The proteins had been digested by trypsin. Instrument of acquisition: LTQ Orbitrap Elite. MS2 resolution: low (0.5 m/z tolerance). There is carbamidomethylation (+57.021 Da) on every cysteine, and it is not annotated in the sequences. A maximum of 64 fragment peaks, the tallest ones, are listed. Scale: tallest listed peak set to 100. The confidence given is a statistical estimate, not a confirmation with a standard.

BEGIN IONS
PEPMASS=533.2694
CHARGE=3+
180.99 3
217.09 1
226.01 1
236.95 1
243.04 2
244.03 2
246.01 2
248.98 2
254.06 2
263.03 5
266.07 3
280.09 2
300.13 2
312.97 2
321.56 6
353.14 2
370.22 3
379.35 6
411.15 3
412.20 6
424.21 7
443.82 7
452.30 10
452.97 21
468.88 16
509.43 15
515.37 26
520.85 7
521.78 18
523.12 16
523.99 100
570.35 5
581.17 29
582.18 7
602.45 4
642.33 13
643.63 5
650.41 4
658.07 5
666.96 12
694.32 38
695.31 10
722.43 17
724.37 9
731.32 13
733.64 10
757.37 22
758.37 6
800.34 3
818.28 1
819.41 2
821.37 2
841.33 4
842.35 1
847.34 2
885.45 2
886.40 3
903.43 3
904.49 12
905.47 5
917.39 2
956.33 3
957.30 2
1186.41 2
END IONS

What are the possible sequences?
HQEGEIFDTEK[Label:2H(4)]EK[Label:2H(4)] (prob. 99%)

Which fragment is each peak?
- b6+, 694.32
- b5+, 581.17
- y6+, 757.37
- y7++, 452.97
- y8++, 509.43
- y5+, 642.33
- y12++, 731.32
- y11++, 666.96
- y7+, 904.49
- b6+ M+1, 695.31
- b4+, 452.30
- b12++, 724.37
- a4+, 424.21
- y7-H2O++, 443.82
- b5+ M+1, 582.18
- y6+ M+1, 758.37
- y6++, 379.35
- y7+ M+1, 905.47
- y10++, 602.45
- b7+, 841.33
- b8+, 956.33
- b2+, 266.07
- y6-H2O++, 370.22
- y2+, 280.09
- b8+ M+1, 957.30
- b7+ M+1, 842.35

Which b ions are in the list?
b2, b4, b5, b6, b7, b8 and b12.

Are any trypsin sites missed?
The peptide contains none.

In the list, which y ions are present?
y2, y5, y6, y7, y8, y10, y11 and y12.